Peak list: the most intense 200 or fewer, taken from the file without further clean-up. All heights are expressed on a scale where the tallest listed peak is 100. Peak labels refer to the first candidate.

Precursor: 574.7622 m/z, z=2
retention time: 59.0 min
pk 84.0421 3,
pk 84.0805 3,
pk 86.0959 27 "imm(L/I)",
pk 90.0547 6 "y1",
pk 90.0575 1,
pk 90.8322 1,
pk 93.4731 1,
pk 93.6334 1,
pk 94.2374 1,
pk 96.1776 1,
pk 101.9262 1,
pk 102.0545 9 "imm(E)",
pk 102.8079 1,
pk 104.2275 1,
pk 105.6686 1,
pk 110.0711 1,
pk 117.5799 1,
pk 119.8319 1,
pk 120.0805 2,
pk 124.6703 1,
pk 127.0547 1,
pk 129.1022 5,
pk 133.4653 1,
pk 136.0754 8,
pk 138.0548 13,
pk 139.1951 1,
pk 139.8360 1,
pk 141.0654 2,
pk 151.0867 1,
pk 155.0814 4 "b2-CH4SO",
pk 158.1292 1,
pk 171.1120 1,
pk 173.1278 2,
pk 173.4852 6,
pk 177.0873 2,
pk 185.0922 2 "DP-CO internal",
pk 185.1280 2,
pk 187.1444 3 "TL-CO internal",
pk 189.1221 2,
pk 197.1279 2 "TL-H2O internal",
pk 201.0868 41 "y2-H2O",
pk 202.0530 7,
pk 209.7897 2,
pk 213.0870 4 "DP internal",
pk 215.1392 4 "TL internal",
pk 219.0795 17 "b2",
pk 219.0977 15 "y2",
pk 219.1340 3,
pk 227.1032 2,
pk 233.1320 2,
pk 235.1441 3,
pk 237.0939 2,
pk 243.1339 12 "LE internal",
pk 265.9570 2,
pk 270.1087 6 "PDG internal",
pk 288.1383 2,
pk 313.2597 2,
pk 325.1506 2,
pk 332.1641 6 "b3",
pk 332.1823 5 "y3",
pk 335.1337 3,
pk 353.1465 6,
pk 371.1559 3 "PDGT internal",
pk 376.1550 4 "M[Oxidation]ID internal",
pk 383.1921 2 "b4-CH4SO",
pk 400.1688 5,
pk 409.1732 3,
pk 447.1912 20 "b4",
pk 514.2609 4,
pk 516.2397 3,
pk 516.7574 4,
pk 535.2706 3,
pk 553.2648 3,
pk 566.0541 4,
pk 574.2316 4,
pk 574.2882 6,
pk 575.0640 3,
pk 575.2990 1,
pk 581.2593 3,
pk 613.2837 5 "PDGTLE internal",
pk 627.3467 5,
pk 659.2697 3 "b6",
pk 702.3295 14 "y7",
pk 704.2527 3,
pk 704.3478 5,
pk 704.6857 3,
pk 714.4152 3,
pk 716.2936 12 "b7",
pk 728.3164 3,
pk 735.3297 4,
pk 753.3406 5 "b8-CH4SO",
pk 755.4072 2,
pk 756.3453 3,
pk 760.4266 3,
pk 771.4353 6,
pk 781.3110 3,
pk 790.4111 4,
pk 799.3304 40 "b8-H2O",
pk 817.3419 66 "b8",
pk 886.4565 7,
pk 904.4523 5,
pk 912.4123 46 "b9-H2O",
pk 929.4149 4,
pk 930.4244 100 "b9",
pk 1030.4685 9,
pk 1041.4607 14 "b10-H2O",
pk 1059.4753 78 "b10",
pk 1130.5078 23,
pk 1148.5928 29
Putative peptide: AM[Oxidation]IDPDGTLEA
Est. probability: 99%
Modified residues: oxidation on M2
Calculated mass: 1147.5067 Da
Precursor error: +2.7 ppm
Intensity explained: 68%
Bond coverage: 8 of 10
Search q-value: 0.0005
Order taken from the database: A1-M2, P5-D6

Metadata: The sample was prepared from Homo sapiens. Experimental condition: run type: fraction series; strain: SK-N-MC expressing HLA-A*02:01; material: cells; health: Ewing sarcoma; treatment: untreated; extract: HLA class I peptides (bb7.2 immunoprecipitation); fraction: 8. The samples were not digested with a protease. Instrument used: Orbitrap Fusion.